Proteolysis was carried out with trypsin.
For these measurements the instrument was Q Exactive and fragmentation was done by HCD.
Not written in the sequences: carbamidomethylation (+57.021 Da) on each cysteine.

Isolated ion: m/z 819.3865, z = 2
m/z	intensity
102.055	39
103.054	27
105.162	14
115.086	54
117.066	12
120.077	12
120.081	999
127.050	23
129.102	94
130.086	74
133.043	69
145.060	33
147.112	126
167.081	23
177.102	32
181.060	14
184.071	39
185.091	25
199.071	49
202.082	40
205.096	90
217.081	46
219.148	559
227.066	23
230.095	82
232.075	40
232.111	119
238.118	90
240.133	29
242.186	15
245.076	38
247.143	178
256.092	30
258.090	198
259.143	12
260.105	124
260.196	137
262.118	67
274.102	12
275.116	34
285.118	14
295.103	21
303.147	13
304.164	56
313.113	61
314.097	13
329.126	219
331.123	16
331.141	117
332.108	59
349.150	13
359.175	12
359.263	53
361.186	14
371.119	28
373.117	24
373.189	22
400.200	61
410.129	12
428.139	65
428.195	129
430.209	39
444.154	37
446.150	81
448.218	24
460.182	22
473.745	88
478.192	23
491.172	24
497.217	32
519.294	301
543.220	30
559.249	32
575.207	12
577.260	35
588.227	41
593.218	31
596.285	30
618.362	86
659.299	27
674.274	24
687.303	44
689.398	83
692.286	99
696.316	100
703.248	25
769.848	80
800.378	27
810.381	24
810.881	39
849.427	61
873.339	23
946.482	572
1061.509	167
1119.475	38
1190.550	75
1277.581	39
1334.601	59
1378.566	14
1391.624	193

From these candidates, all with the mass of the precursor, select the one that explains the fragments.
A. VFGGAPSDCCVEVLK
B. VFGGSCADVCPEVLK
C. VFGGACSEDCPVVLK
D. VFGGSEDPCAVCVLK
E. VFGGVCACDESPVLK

D
The matched b and y ions number 12 for A, 14 for B, 12 for C, 24 for D and 12 for E.

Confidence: confident, 99%
Peak identities: 102.055 is imm E | 117.066 is GS-CO internal | 120.081 is imm F | 127.050 is GS-H2O internal | 129.102 is y_1-H2O | 130.086 is y_1-NH3 | 133.043 is imm C(cam) | 145.060 is GS internal | 147.112 is y_1 | 177.102 is FG-CO internal | 184.071 is GGS-H2O internal | 199.071 is SE-H2O internal | 202.082 is GGS internal | 205.096 is FG internal | 217.081 is SE internal | 219.148 is a_2 | 227.066 is ED-H2O internal | 230.095 is PC-CO internal | 232.075 is CA internal | 232.111 is VC-CO internal | 242.186 is y_2-H2O | 245.076 is ED internal | 247.143 is b_2 | 256.092 is GSE-H2O internal | 258.090 is PC internal | 260.105 is VC internal | 260.196 is y_2 | 262.118 is FGG internal | 274.102 is GSE internal | 304.164 is b_3 | 314.097 is SED-H2O internal | 329.126 is PCA internal | 331.123 is GGSE internal | 331.141 is CAV internal | 332.108 is SED internal | 349.150 is FGGS internal | 359.175 is VCV internal | 359.263 is y_3 | 361.186 is b_4 | 373.117 is DPC internal | 373.189 is CVL internal | 428.195 is PCAV internal | 430.209 is b_5-H2O | 444.154 is DPCA internal | 448.218 is b_5 | 473.745 is y_8^2 | 491.172 is CAVC internal | 519.294 is y_4 | 559.249 is b_6-H2O | 577.260 is b_6 | 588.227 is PCAVC internal | 618.362 is y_5 | 674.274 is b_7-H2O | 689.398 is y_6 | 692.286 is b_7 | 696.316 is y_13^2 | 769.848 is y_14^2 | 810.381 is parent-H2O^2 | 810.881 is parent-H2O^2+i | 849.427 is y_7 | 946.482 is y_8 | 1061.509 is y_9 | 1119.475 is b_11 | 1190.550 is y_10 | 1277.581 is y_11 | 1334.601 is y_12 | 1378.566 is b_13 | 1391.624 is y_13